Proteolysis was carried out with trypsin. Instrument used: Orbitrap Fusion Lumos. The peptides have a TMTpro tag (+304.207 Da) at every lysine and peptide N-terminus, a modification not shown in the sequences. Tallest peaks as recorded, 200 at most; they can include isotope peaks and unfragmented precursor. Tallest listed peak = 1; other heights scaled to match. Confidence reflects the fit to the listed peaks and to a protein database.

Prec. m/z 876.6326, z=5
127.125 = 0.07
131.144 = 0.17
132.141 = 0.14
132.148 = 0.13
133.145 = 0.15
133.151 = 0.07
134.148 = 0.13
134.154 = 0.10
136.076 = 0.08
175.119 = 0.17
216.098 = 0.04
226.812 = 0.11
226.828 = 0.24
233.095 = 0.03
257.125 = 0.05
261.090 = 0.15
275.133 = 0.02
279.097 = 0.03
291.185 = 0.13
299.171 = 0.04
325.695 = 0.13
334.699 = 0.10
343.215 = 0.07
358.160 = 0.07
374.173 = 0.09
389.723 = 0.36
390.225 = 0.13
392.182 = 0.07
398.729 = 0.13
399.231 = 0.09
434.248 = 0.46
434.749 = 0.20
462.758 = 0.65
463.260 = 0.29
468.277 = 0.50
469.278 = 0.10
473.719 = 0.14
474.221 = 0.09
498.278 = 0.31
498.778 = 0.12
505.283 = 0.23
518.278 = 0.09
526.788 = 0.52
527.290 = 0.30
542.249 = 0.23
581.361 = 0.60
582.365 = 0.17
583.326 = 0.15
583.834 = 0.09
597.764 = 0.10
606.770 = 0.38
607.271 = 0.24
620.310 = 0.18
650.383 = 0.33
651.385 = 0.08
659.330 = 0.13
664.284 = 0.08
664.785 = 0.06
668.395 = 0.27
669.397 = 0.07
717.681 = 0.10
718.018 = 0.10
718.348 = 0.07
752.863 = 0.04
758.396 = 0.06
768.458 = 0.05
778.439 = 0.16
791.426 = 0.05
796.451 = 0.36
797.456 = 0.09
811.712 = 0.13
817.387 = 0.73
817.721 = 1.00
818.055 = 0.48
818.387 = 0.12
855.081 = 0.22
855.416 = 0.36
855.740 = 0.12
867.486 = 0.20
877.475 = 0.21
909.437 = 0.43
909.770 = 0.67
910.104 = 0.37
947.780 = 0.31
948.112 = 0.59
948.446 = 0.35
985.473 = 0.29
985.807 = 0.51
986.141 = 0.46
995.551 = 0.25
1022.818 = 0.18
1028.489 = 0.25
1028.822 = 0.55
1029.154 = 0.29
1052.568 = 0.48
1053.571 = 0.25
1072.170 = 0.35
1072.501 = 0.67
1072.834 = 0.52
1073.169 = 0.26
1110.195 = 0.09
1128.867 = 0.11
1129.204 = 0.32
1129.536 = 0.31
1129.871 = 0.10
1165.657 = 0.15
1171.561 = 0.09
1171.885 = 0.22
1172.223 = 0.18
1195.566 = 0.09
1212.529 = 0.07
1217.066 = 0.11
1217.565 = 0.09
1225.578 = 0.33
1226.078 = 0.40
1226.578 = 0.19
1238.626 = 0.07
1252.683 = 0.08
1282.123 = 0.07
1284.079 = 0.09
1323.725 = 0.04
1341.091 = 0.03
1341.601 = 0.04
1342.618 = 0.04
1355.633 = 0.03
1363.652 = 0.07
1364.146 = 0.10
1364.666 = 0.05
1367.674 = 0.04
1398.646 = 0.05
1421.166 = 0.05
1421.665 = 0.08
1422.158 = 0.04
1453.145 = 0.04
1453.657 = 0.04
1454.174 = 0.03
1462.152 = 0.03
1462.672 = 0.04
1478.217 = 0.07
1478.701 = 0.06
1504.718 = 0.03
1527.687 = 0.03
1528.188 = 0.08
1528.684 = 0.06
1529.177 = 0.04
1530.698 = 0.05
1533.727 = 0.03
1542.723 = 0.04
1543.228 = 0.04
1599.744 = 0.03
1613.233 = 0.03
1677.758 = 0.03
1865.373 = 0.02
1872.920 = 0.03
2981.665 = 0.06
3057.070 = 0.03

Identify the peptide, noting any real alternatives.
1. YLSQAGAGLMELDYLPSDKVYEDEHPNDDSSRR (very high)

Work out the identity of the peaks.
tag reporter (127.125) | tag reporter (131.144) | tag reporter (132.141) | tag reporter (132.148) | tag reporter (133.145) | tag reporter (133.151) | tag reporter (134.148) | tag reporter (134.154) | immonium Y (136.076) | y_1 (175.119) | int(SQ) (216.098) | int(ME-28) (233.095) | int(QAG) (257.125) | int(ME) (261.090) | int(DY) (279.097) | int(GAGL) (299.171) | int(ELD) (358.160) | int(LME) (374.173) | int(LDY) (392.182) | b_1 (468.277) | b_1+i (469.278) | y_8^2 (473.719) | y_8^2+i (474.221) | y_4 (505.283) | y_9^2 (542.249) | b_2 (581.361) | b_2+i (582.365) | y_10-18^2 (597.764) | y_10^2 (606.770) | y_10^2+i (607.271) | y_5 (620.310) | b_3-18 (650.383) | b_3-18+i (651.385) | y_11^2 (664.284) | y_11^2+i (664.785) | b_3 (668.395) | b_3+i (669.397) | y_15^3 (717.681) | y_15^3+i (718.018) | y_15^3+2i (718.348) | a_4 (768.458) | b_4-18 (778.439) | b_4 (796.451) | b_4+i (797.456) | y_18^3 (817.387) | y_18^3+i (817.721) | y_18^3+2i (818.055) | y_18^3+3i (818.387) | y_19^3 (855.081) | y_19^3+i (855.416) | b_5 (867.486) | y_20^3 (909.437) | y_20^3+i (909.770) | y_20^3+2i (910.104) | y_21^3 (947.780) | y_21^3+i (948.112) | y_21^3+2i (948.446) | y_22^3 (985.473) | y_22^3+i (985.807) | y_22^3+2i (986.141) | b_7 (995.551) | y_23^3 (1028.489) | y_23^3+i (1028.822) | y_23^3+2i (1029.154) | b_8 (1052.568) | b_8+i (1053.571) | y_24^3 (1072.170) | y_24^3+i (1072.501) | y_24^3+2i (1072.834) | y_24^3+3i (1073.169) | y_26^3 (1128.867) | y_26^3+i (1129.204) | y_26^3+2i (1129.536) | y_26^3+3i (1129.871) | b_9 (1165.657) | y_28^3 (1171.561) | y_28^3+i (1171.885) | y_28^3+2i (1172.223) | y_10 (1212.529) | y_18-17^2 (1217.066) | y_18-17^2+i (1217.565) | y_18^2 (1225.578) | y_18^2+i (1226.078) | y_18^2+2i (1226.578) | y_19^2 (1282.123) | y_20^2 (1363.652) | y_20^2+i (1364.146) | y_21^2 (1421.166) | y_21^2+i (1421.665) | y_21^2+2i (1422.158) | y_23-17^2 (1533.727)